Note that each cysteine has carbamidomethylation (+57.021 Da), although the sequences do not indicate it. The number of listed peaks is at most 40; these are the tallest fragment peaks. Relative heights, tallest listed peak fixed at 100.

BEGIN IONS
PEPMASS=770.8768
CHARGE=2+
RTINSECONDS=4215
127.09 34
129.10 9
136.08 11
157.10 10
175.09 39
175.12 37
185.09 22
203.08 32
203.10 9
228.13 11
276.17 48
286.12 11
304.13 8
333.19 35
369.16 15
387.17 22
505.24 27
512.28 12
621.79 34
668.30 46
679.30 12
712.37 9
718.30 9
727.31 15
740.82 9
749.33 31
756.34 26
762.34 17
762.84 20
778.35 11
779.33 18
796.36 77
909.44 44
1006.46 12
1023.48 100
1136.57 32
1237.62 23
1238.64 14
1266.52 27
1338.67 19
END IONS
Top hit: AMTTLNIQYGDSAR
Posterior probability: 0.99
Other contenders: nothing close
Formula: C64H105N19O23S
Theoretical neutral mass: 1539.7351 Da
Explained intensity: 65%
Cleavages seen: 10 of 13
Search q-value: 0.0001
Measured neutral mass: 1539.739 Da
Residues the ladder does not order: A1-M2, G10-D11, S12-A13
Assigned peaks: immonium Y (136.08), a2 (175.09), y1 (175.12), internal-TT-H2O (185.09), b2 (203.08), internal-TT (203.10), internal-LN (228.13), b3-H2O (286.12), b3 (304.13), y3 (333.19), b4-H2O (387.17), y5 (505.24), y6 (668.30), y7-H2O (778.35), y7-NH3 (779.33), y7 (796.36), y8 (909.44), y9-NH3 (1006.46), y9 (1023.48), y10 (1136.57), y11 (1237.62), y12 (1338.67)

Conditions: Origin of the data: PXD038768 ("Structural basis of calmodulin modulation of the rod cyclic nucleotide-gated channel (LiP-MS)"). This one is from Bos taurus. Limited proteolysis coupled to mass spectrometry (LiP-MS) was used to map structural changes in the rod cyclic nucleotide-gated channel when it binds calmodulin, directly in native bovine rod outer segment membranes. Membrane suspensions were incubated with increasing amounts of calmodulin (0-3 ug) and briefly digested with proteinase K (LiP), or mock-treated with water as trypsin-only controls, in quadruplicates. Experimental condition: material: rod outer segment membranes. Peptides were generated by digestion with trypsin. Measured on Orbitrap Exploris 480 (HCD).